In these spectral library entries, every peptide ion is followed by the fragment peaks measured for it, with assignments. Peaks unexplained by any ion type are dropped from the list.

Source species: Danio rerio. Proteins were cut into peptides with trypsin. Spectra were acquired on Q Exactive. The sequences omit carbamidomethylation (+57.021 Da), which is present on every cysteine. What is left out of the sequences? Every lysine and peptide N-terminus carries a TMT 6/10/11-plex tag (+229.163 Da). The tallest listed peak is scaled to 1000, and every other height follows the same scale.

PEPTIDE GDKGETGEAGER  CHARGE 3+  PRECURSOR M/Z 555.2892
230.170 : 1000 [cleaved tag]
175.119 : 549 [y1]
616.829 : 283 [b8(2+)]
432.219 : 272 [y4]
402.219 : 207 [b2]
112.087 : 145 [Imm-R-NH3]
158.093 : 144 [y1-NH3]
719.336 : 123 [y7]
552.307 : 74 [b7(2+)]
905.397 : 61 [y9]
631.831 : 55 [y10(2+)]
652.347 : 54 [b9(2+)]
102.055 : 50 [Imm-E]
258.108 : 41 [int(GEA)]
P(correct): 0.99